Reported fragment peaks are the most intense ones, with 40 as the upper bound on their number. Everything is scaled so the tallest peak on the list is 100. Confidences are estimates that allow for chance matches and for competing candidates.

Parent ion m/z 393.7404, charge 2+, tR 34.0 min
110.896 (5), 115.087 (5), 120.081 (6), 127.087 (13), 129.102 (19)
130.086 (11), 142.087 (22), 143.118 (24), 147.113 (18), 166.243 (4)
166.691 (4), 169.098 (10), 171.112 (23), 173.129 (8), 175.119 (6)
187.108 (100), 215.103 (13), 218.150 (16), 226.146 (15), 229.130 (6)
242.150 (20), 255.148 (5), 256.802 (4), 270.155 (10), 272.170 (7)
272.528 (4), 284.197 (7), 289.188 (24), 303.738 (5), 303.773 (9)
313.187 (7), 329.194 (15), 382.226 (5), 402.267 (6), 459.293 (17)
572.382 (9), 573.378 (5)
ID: DVIGIAAK
Confidence in the match: high, 99%
Alternative assignments: n/a
Formula: C35H63N9O11 | Monoisotopic mass: 785.4647 Da | Bond coverage: 5 of 7 | Observed mass: 785.466 Da | Order taken from the database: D1-V2, G4-I5
Peaks accounted for:
129.102: y1-H2O
130.086: y1-NH3
143.118: internal IG-CO
147.113: y1
171.112: internal IG
187.108: a2
215.103: b2
218.150: y2
242.150: internal GIA
284.197: internal IGI
289.188: y3
313.187: internal GIAA
459.293: y5
572.382: y6

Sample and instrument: Species sampled: Drosophila melanogaster. The study asks how Drosophila Neuroligin 2 (DNlg2) controls F-actin assembly at the neuromuscular junction. Mass spectrometry was used to find DNlg2-interacting proteins. One experiment used GFP-Trap pull-down of EGFP-tagged DNlg2 against a GFP-only control. The other used GST pull-downs of the extracellular and intracellular DNlg2 fragments incubated with adult fly head lysate. Sample details: extract: affinity pull-down. Enzyme used for proteolysis: trypsin. Instrument and fragmentation method: Q Exactive, HCD.